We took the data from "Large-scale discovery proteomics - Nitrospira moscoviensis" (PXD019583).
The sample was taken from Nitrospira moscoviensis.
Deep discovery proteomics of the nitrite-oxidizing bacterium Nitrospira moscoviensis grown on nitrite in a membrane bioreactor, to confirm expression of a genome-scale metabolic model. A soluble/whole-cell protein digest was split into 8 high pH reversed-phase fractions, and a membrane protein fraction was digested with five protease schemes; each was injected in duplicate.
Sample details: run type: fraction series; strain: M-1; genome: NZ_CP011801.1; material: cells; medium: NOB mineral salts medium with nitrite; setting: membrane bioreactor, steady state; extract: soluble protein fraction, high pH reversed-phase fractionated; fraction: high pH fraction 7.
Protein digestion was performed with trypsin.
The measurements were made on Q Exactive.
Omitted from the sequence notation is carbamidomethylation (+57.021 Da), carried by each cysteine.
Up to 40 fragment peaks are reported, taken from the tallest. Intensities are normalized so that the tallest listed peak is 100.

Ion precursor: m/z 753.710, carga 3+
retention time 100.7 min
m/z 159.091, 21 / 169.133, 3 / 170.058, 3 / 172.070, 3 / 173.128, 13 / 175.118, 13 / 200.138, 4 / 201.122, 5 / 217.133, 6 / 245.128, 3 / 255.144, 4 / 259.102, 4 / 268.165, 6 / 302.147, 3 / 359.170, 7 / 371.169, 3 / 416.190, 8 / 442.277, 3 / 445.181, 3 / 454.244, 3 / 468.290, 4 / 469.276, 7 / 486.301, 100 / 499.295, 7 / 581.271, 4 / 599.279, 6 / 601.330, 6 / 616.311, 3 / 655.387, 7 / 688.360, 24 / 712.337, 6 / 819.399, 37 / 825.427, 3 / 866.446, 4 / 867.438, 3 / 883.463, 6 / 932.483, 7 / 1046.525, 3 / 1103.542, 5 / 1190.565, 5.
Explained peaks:
ion	m/z
y1 +R	175.118
y4 +PTL	486.301
y5 +D	601.330
y6 +S	688.360
y7 +M	819.399
y8 +I	932.483
y9 +N	1046.525
y10 +G	1103.542
b2 +SL	201.122
b6	616.311
b9 +PGI	883.463
y4-H2O	468.290
y4-NH3	469.276
b6-NH3	599.279
a2	173.128
int GN	172.070
int PF-CO	217.133
int PF	245.128
int SGN	259.102
int LGP	268.165
int GPF	302.147
int PFN	359.170
int GPFN	416.190
int WSGN	445.181
int PGIW	454.244
imm W	159.091
Likeliest peptide: SLGPFNPGIWSGNIMSDPTLR, probability 99%
Molecular formula: C101H155N27O30S | Share of listed intensity explained: 84% | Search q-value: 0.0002 | Source protein: Putative Nitrite oxidoreductase, membrane subunit (NITMOv2_3624, A0A0K2GGE5) | Observed mass: 2258.108 Da | Order not fixed by the main ion series: S1-L2, G3-N6, P7-I9, W10-S11, P18-L20